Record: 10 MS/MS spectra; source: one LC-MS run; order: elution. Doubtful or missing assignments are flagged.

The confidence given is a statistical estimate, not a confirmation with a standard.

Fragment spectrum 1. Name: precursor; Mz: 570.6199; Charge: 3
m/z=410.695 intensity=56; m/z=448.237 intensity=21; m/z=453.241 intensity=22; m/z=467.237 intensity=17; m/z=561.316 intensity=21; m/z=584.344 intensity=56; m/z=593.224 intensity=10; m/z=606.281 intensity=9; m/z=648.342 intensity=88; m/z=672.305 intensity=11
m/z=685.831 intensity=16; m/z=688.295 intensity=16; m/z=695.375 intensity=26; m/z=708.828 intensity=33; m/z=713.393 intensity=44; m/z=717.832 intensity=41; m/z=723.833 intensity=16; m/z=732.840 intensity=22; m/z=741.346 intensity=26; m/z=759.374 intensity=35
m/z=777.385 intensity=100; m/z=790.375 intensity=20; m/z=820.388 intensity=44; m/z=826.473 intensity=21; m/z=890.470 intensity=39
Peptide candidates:
1. VKPSSPAELESLM[Oxidation]GPK with an aluminium ion in place of three protons (+23.958 Da) (unlocalised) 0.35
Ion assignments:
m/z=410.695 intensity=56 ion=b8^2+; m/z=448.237 intensity=21 ion=unknown; m/z=453.241 intensity=22 ion=unknown; m/z=467.237 intensity=17 ion=b9^2+; m/z=561.316 intensity=21 ion=unknown; m/z=584.344 intensity=56 ion=y6-CH4SO; m/z=593.224 intensity=10 ion=unknown; m/z=606.281 intensity=9 ion=y11^2+; m/z=648.342 intensity=88 ion=y6; m/z=672.305 intensity=11 ion=unknown
m/z=685.831 intensity=16 ion=unknown; m/z=688.295 intensity=16 ion=unknown; m/z=695.375 intensity=26 ion=unknown; m/z=708.828 intensity=33 ion=unknown; m/z=713.393 intensity=44 ion=unknown; m/z=717.832 intensity=41 ion=unknown; m/z=723.833 intensity=16 ion=unknown; m/z=732.840 intensity=22 ion=y14-H2O^2+; m/z=741.346 intensity=26 ion=unknown; m/z=759.374 intensity=35 ion=y7-H2O
m/z=777.385 intensity=100 ion=y7; m/z=790.375 intensity=20 ion=unknown; m/z=820.388 intensity=44 ion=b8; m/z=826.473 intensity=21 ion=y8-CH4SO; m/z=890.470 intensity=39 ion=y8

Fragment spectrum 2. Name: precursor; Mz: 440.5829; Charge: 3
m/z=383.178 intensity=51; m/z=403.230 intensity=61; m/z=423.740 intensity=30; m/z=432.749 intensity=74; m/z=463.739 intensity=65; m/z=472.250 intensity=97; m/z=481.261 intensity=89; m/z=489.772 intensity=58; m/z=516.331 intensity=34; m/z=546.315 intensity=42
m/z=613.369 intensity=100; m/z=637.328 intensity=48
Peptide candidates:
1. DIINVKPLIDR + an aluminium ion in place of three protons (+23.958 Da) (site open) 0.40
Ion assignments:
m/z=383.178 intensity=51 ion=unknown; m/z=403.230 intensity=61 ion=unknown; m/z=423.740 intensity=30 ion=y7-H2O^2+; m/z=432.749 intensity=74 ion=y7^2+; m/z=463.739 intensity=65 ion=unknown; m/z=472.250 intensity=97 ion=unknown; m/z=481.261 intensity=89 ion=y8-NH3^2+; m/z=489.772 intensity=58 ion=y8^2+; m/z=516.331 intensity=34 ion=unknown; m/z=546.315 intensity=42 ion=y9^2+
m/z=613.369 intensity=100 ion=unknown; m/z=637.328 intensity=48 ion=y5

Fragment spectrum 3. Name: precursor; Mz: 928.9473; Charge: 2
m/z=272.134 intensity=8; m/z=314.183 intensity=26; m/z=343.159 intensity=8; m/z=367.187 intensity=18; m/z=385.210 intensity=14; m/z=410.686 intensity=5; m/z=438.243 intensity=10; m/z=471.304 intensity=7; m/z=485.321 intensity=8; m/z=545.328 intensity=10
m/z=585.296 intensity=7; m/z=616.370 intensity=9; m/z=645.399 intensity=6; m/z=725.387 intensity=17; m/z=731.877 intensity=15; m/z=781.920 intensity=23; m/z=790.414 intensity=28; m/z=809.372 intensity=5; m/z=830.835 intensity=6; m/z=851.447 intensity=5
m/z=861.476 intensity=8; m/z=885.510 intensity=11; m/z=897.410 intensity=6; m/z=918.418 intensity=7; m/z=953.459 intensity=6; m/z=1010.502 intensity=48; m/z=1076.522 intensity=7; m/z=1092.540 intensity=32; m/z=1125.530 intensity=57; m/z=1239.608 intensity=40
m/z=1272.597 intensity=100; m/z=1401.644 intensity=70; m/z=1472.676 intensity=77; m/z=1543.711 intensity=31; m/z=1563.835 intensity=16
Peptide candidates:
1. ELAAAEFDGYC[Propionamide]AGELVK 0.90
Ion assignments:
m/z=272.134 intensity=8 ion=unknown; m/z=314.183 intensity=26 ion=unknown; m/z=343.159 intensity=8 ion=unknown; m/z=367.187 intensity=18 ion=unknown; m/z=385.210 intensity=14 ion=b4; m/z=410.686 intensity=5 ion=unknown; m/z=438.243 intensity=10 ion=unknown; m/z=471.304 intensity=7 ion=unknown; m/z=485.321 intensity=8 ion=unknown; m/z=545.328 intensity=10 ion=y5
m/z=585.296 intensity=7 ion=b6; m/z=616.370 intensity=9 ion=y6; m/z=645.399 intensity=6 ion=unknown; m/z=725.387 intensity=17 ion=unknown; m/z=731.877 intensity=15 ion=unknown; m/z=781.920 intensity=23 ion=unknown; m/z=790.414 intensity=28 ion=y7; m/z=809.372 intensity=5 ion=unknown; m/z=830.835 intensity=6 ion=unknown; m/z=851.447 intensity=5 ion=unknown
m/z=861.476 intensity=8 ion=unknown; m/z=885.510 intensity=11 ion=unknown; m/z=897.410 intensity=6 ion=unknown; m/z=918.418 intensity=7 ion=unknown; m/z=953.459 intensity=6 ion=unknown; m/z=1010.502 intensity=48 ion=y9; m/z=1076.522 intensity=7 ion=unknown; m/z=1092.540 intensity=32 ion=unknown; m/z=1125.530 intensity=57 ion=y10; m/z=1239.608 intensity=40 ion=unknown
m/z=1272.597 intensity=100 ion=y11; m/z=1401.644 intensity=70 ion=y12; m/z=1472.676 intensity=77 ion=y13; m/z=1543.711 intensity=31 ion=y14; m/z=1563.835 intensity=16 ion=unknown

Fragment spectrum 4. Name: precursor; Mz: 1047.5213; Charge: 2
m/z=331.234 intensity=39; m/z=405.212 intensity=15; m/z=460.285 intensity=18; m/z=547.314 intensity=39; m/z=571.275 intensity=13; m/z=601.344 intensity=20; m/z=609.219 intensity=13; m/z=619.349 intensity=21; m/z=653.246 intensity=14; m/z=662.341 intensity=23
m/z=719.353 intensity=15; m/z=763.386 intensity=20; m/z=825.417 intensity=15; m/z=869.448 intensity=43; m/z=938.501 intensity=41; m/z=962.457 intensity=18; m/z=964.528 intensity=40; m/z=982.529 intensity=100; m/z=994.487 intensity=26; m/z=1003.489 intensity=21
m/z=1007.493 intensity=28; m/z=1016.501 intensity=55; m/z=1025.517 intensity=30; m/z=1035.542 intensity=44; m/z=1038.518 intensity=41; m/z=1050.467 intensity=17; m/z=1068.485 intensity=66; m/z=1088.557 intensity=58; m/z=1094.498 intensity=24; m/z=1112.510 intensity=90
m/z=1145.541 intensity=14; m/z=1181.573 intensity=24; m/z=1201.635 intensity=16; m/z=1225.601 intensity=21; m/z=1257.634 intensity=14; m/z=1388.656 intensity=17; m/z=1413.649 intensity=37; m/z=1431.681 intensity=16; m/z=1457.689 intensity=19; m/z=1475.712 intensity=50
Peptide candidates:
1. KFETLSYLPDLTDSELAK + an aluminium ion in place of three protons (+23.958 Da) (site open) 0.90
Ion assignments:
m/z=331.234 intensity=39 ion=y3; m/z=405.212 intensity=15 ion=b3; m/z=460.285 intensity=18 ion=y4; m/z=547.314 intensity=39 ion=y5; m/z=571.275 intensity=13 ion=unknown; m/z=601.344 intensity=20 ion=b5-H2O; m/z=609.219 intensity=13 ion=unknown; m/z=619.349 intensity=21 ion=b5; m/z=653.246 intensity=14 ion=unknown; m/z=662.341 intensity=23 ion=y6
m/z=719.353 intensity=15 ion=unknown; m/z=763.386 intensity=20 ion=y7; m/z=825.417 intensity=15 ion=unknown; m/z=869.448 intensity=43 ion=b7; m/z=938.501 intensity=41 ion=unknown; m/z=962.457 intensity=18 ion=unknown; m/z=964.528 intensity=40 ion=b8-H2O; m/z=982.529 intensity=100 ion=b8; m/z=994.487 intensity=26 ion=unknown; m/z=1003.489 intensity=21 ion=unknown
m/z=1007.493 intensity=28 ion=unknown; m/z=1016.501 intensity=55 ion=unknown; m/z=1025.517 intensity=30 ion=unknown; m/z=1035.542 intensity=44 ion=unknown; m/z=1038.518 intensity=41 ion=precursor-H2O^2+; m/z=1050.467 intensity=17 ion=unknown; m/z=1068.485 intensity=66 ion=unknown; m/z=1088.557 intensity=58 ion=unknown; m/z=1094.498 intensity=24 ion=y10-H2O; m/z=1112.510 intensity=90 ion=y10
m/z=1145.541 intensity=14 ion=unknown; m/z=1181.573 intensity=24 ion=unknown; m/z=1201.635 intensity=16 ion=unknown; m/z=1225.601 intensity=21 ion=y11; m/z=1257.634 intensity=14 ion=unknown; m/z=1388.656 intensity=17 ion=y12; m/z=1413.649 intensity=37 ion=unknown; m/z=1431.681 intensity=16 ion=unknown; m/z=1457.689 intensity=19 ion=y13-H2O; m/z=1475.712 intensity=50 ion=y13

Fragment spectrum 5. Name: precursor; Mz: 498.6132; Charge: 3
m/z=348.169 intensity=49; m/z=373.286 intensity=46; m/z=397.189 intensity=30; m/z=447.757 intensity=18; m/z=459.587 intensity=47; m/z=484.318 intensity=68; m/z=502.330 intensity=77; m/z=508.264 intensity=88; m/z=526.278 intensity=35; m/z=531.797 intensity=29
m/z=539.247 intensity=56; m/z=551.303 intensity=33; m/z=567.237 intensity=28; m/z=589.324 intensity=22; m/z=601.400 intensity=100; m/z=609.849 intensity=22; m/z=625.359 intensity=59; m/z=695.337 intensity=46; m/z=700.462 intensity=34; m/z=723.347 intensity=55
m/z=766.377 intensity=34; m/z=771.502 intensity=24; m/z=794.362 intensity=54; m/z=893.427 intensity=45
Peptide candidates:
1. VQVSEGVAVVELLK, carrying an aluminium ion in place of three protons (+23.958 Da) at an undetermined site 0.40
Ion assignments:
m/z=348.169 intensity=49 ion=unknown; m/z=373.286 intensity=46 ion=y3; m/z=397.189 intensity=30 ion=unknown; m/z=447.757 intensity=18 ion=unknown; m/z=459.587 intensity=47 ion=unknown; m/z=484.318 intensity=68 ion=y4-H2O; m/z=502.330 intensity=77 ion=y4; m/z=508.264 intensity=88 ion=unknown; m/z=526.278 intensity=35 ion=unknown; m/z=531.797 intensity=29 ion=y10-H2O^2+
m/z=539.247 intensity=56 ion=unknown; m/z=551.303 intensity=33 ion=unknown; m/z=567.237 intensity=28 ion=b5; m/z=589.324 intensity=22 ion=unknown; m/z=601.400 intensity=100 ion=y5; m/z=609.849 intensity=22 ion=unknown; m/z=625.359 intensity=59 ion=unknown; m/z=695.337 intensity=46 ion=unknown; m/z=700.462 intensity=34 ion=y6; m/z=723.347 intensity=55 ion=unknown
m/z=766.377 intensity=34 ion=unknown; m/z=771.502 intensity=24 ion=y7; m/z=794.362 intensity=54 ion=b8; m/z=893.427 intensity=45 ion=b9

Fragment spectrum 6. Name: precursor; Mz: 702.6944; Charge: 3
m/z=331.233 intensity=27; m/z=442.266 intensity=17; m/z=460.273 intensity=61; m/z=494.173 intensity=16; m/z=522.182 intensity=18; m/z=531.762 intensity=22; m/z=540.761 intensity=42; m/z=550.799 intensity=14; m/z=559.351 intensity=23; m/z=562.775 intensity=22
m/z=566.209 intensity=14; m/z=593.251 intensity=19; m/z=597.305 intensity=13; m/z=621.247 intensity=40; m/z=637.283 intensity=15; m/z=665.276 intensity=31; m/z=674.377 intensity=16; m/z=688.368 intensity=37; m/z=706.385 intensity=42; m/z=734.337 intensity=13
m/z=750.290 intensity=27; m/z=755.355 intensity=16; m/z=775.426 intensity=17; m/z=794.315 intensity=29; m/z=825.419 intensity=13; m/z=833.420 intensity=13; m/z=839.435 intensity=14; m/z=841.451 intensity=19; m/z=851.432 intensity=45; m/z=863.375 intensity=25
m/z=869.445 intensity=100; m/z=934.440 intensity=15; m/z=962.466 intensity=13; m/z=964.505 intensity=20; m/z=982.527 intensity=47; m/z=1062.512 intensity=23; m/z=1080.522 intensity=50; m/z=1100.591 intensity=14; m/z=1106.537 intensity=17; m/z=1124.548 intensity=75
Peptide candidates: no peptide assigned

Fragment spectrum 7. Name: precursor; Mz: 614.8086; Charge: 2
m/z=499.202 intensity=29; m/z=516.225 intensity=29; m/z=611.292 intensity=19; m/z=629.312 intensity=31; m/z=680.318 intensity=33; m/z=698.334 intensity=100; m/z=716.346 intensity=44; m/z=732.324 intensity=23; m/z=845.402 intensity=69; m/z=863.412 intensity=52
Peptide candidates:
1. QVQC[Carbamidomethyl]ISFIAY 0.75
Ion assignments:
m/z=499.202 intensity=29 ion=b4-NH3; m/z=516.225 intensity=29 ion=b4; m/z=611.292 intensity=19 ion=b5-H2O; m/z=629.312 intensity=31 ion=b5; m/z=680.318 intensity=33 ion=unknown; m/z=698.334 intensity=100 ion=b6-H2O; m/z=716.346 intensity=44 ion=b6; m/z=732.324 intensity=23 ion=unknown; m/z=845.402 intensity=69 ion=b7-H2O; m/z=863.412 intensity=52 ion=b7

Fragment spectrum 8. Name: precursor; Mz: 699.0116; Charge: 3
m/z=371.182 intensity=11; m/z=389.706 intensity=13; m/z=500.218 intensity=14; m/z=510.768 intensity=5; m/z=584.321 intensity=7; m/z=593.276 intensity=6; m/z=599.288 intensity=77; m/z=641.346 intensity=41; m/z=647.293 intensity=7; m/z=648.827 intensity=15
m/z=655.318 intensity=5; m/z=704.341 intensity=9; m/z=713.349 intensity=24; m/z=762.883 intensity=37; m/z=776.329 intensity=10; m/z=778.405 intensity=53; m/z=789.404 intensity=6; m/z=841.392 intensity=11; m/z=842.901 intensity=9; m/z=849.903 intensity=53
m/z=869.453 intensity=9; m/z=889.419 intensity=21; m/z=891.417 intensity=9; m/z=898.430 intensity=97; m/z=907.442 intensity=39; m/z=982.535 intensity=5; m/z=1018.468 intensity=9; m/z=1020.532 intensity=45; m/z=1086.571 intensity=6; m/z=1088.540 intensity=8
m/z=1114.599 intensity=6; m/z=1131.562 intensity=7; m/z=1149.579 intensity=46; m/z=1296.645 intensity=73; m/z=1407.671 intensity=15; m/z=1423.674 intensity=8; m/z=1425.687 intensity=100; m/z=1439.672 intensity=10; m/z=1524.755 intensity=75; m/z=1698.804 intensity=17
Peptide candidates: no peptide assigned

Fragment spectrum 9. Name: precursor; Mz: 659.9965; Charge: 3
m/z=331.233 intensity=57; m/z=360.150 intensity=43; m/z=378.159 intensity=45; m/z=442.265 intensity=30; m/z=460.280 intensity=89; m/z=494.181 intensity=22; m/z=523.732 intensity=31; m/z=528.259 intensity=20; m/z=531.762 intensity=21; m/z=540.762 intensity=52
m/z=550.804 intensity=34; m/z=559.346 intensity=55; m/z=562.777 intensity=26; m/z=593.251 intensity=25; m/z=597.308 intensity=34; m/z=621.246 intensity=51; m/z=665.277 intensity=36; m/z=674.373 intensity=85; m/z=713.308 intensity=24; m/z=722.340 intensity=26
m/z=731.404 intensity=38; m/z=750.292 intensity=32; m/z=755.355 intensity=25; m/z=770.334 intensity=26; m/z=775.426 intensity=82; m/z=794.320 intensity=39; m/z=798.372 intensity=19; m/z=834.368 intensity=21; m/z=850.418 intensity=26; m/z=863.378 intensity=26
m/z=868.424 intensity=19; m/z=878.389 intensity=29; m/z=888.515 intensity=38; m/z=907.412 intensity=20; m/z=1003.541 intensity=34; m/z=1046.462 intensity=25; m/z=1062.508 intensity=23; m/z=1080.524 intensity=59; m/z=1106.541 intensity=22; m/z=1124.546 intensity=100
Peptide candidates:
1. FETLSYLPDLTDVELAK + an aluminium ion in place of three protons (+23.958 Da) (site open) 0.90
Ion assignments:
m/z=331.233 intensity=57 ion=y3; m/z=360.150 intensity=43 ion=unknown; m/z=378.159 intensity=45 ion=unknown; m/z=442.265 intensity=30 ion=y4-H2O; m/z=460.280 intensity=89 ion=y4; m/z=494.181 intensity=22 ion=unknown; m/z=523.732 intensity=31 ion=unknown; m/z=528.259 intensity=20 ion=unknown; m/z=531.762 intensity=21 ion=unknown; m/z=540.762 intensity=52 ion=unknown
m/z=550.804 intensity=34 ion=y10^2+; m/z=559.346 intensity=55 ion=y5; m/z=562.777 intensity=26 ion=unknown; m/z=593.251 intensity=25 ion=unknown; m/z=597.308 intensity=34 ion=unknown; m/z=621.246 intensity=51 ion=unknown; m/z=665.277 intensity=36 ion=unknown; m/z=674.373 intensity=85 ion=y6; m/z=713.308 intensity=24 ion=unknown; m/z=722.340 intensity=26 ion=unknown
m/z=731.404 intensity=38 ion=unknown; m/z=750.292 intensity=32 ion=unknown; m/z=755.355 intensity=25 ion=unknown; m/z=770.334 intensity=26 ion=unknown; m/z=775.426 intensity=82 ion=y7; m/z=794.320 intensity=39 ion=unknown; m/z=798.372 intensity=19 ion=unknown; m/z=834.368 intensity=21 ion=unknown; m/z=850.418 intensity=26 ion=unknown; m/z=863.378 intensity=26 ion=unknown
m/z=868.424 intensity=19 ion=unknown; m/z=878.389 intensity=29 ion=b7; m/z=888.515 intensity=38 ion=y8; m/z=907.412 intensity=20 ion=unknown; m/z=1003.541 intensity=34 ion=y9; m/z=1046.462 intensity=25 ion=unknown; m/z=1062.508 intensity=23 ion=unknown; m/z=1080.524 intensity=59 ion=unknown; m/z=1106.541 intensity=22 ion=unknown; m/z=1124.546 intensity=100 ion=unknown

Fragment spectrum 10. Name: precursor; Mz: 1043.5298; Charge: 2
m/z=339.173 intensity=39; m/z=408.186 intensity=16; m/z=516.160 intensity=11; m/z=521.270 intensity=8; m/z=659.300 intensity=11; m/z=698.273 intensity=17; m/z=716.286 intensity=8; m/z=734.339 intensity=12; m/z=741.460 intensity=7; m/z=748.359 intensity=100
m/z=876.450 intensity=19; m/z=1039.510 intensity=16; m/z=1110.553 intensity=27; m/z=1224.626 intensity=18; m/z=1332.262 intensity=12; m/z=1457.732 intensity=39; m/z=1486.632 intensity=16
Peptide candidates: none found

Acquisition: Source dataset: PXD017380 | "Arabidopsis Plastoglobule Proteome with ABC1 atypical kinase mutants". Origin (species): Arabidopsis thaliana. Sample details: strain: Col-0; time: 2.5 weeks growth; medium: soil, 16 hour photoperiod. Digestion was done with trypsin. Source instrument: Q Exactive.